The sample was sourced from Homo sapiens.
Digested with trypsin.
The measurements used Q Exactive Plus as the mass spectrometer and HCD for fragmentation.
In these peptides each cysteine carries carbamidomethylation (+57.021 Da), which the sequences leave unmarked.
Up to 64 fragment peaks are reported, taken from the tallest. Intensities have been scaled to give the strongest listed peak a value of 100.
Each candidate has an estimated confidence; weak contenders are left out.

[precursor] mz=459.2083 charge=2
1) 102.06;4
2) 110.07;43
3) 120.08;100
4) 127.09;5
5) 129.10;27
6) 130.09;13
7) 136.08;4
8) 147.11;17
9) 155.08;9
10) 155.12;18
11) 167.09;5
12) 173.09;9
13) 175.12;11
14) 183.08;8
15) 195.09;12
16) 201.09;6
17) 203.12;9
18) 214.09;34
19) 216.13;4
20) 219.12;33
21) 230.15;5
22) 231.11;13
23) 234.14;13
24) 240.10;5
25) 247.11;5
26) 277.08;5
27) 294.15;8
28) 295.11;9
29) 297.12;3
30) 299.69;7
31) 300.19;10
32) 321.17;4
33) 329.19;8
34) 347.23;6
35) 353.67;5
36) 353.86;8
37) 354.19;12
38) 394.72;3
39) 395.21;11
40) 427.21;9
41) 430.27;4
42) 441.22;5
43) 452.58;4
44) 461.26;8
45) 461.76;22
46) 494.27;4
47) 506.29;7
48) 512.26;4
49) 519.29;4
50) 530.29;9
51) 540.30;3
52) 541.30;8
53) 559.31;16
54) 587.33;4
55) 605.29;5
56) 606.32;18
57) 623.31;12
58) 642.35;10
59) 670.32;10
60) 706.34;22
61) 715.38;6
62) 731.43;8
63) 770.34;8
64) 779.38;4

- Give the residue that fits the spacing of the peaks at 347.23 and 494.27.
  Delta = 147.04; match: methionine (M) with oxidation (residue mass 147.04).

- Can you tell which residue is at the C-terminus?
  Lysine (K).

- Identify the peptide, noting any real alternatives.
  FM[+15.9949]EM[+15.9949]LSK (secure)

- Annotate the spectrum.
  120.08 → imm(F)
129.10 → y(1)-H2O
706.34 → y(6)-CH4SO
147.11 → y(1)
559.31 → y(5)-CH4SO
231.11 → b(2)-CH4SO
130.09 → y(1)-NH3
234.14 → y(2)
623.31 → y(5)
427.21 → precursor-CH4SO^2
295.11 → b(2)
770.34 → y(6)
347.23 → y(3)
605.29 → y(5)-H2O
494.27 → y(4)
216.13 → y(2)-H2O
102.06 → imm(E)
430.27 → y(4)-CH4SO

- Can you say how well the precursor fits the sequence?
  Since the calculated m/z is 459.2090, the error works out to -1.5 ppm.

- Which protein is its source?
  AP-1 complex subunit beta-1 (AP1B1, Q10567), residues 266 to 272.